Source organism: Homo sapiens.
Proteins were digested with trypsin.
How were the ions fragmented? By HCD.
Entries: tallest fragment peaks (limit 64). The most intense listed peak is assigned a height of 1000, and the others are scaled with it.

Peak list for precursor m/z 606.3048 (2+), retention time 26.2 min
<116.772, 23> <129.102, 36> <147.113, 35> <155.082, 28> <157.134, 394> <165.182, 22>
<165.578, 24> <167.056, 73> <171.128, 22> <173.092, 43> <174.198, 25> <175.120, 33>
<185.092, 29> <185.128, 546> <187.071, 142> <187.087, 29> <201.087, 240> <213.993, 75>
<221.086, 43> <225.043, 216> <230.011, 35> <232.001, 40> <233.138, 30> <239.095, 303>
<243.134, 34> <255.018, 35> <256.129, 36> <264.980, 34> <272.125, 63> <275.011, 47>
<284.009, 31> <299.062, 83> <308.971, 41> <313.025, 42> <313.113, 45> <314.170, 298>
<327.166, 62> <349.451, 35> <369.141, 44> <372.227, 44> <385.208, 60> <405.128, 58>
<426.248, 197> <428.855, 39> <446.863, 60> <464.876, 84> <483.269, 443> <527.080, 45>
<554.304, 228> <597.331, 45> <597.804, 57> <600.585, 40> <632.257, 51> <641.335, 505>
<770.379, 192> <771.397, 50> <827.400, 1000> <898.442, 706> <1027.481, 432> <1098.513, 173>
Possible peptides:
#1 LAEAGESAGPGPR | almost certain
Molecular formula: C50H82N16O19; Precursor error: +0.7 ppm; Share of listed intensity explained: 72%; Bond coverage: 10 of 12; Organism: Homo sapiens; Measured neutral mass: 1210.595 Da; Order not fixed by the main ion series: P10-P12
Fragment matches:
<116.772, 23>[none] <129.102, 36>[none] <147.113, 35>[none] <155.082, 28>[int(GP)] <157.134, 394>[a2] <165.182, 22>[none]
<165.578, 24>[none] <167.056, 73>[none] <171.128, 22>[none] <173.092, 43>[int(AE-CO)] <174.198, 25>[none] <175.120, 33>[y1]
<185.092, 29>[none] <185.128, 546>[b2] <187.071, 142>[int(GE)] <187.087, 29>[none] <201.087, 240>[int(AE)] <213.993, 75>[none]
<221.086, 43>[none] <225.043, 216>[none] <230.011, 35>[none] <232.001, 40>[none] <233.138, 30>[none] <239.095, 303>[none]
<243.134, 34>[none] <255.018, 35>[none] <256.129, 36>[none] <264.980, 34>[none] <272.125, 63>[int(AEA)] <275.011, 47>[none]
<284.009, 31>[none] <299.062, 83>[none] <308.971, 41>[none] <313.025, 42>[none] <313.113, 45>[none] <314.170, 298>[b3]
<327.166, 62>[none] <349.451, 35>[none] <369.141, 44>[none] <372.227, 44>[none] <385.208, 60>[b4] <405.128, 58>[none]
<426.248, 197>[y4] <428.855, 39>[none] <446.863, 60>[none] <464.876, 84>[none] <483.269, 443>[y5] <527.080, 45>[none]
<554.304, 228>[y6] <597.331, 45>[none] <597.804, 57>[none] <600.585, 40>[none] <632.257, 51>[none] <641.335, 505>[y7]
<770.379, 192>[y8] <771.397, 50>[none] <827.400, 1000>[y9] <898.442, 706>[y10] <1027.481, 432>[y11] <1098.513, 173>[y12]